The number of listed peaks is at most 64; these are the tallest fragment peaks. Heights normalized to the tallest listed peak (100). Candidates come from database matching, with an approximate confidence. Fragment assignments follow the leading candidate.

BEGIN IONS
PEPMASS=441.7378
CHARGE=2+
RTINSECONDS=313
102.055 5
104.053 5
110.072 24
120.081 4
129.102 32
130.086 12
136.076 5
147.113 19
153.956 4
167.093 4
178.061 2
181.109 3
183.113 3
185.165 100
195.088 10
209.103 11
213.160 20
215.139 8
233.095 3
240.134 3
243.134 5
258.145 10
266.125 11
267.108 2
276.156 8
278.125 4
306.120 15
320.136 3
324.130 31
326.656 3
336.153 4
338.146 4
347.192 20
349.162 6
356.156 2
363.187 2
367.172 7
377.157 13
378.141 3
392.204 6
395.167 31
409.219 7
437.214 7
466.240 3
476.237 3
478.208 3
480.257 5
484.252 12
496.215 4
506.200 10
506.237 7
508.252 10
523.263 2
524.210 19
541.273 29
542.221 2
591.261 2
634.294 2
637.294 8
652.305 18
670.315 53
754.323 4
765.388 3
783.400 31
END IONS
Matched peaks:
* 185.165 = a2
* 670.315 = y6
* 129.102 = y1-18
* 395.167 = int EGHA
* 783.400 = y7
* 324.130 = int EGH
* 541.273 = y5
* 110.072 = imm. H
* 347.192 = y3
* 213.160 = b2
* 147.113 = y1
* 652.305 = y6-18
* 306.120 = int EGH-18
* 130.086 = y1-17
* 484.252 = y4
* 209.103 = int HA
* 266.125 = int GHA
* 195.088 = int GH
* 258.145 = y2-18
* 276.156 = y2
* 215.139 = int LE-28
* 437.214 = int LEGH
* 392.204 = y7^2+
* 102.055 = imm. E
* 243.134 = int LE
* 167.093 = int GH-28
* 338.146 = int HAE
* 320.136 = int HAE-18
* 765.388 = y7-18
* 466.240 = y4-18
* 326.656 = y6-18^2+
* 181.109 = int HA-28
* 523.263 = y5-18
Suggested sequence: VLEGHAEK, very strong, 99%
PTMs: none; Monoisotopic mass: 881.4607 Da; Mass error: +0.4 ppm; Explained intensity: 78%; Backbone bonds with an ion: 7 of 7; Organism: Mus musculus; Measured neutral mass: 881.461 Da; Order not fixed by the main ion series: none

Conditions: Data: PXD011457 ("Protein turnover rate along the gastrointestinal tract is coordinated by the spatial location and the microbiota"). The biological source of the sample is Mus musculus. Conditions of this sample: fraction: SAX fraction pH 3. Proteolytic enzyme: trypsin. The technique used to fragment the peptides was HCD.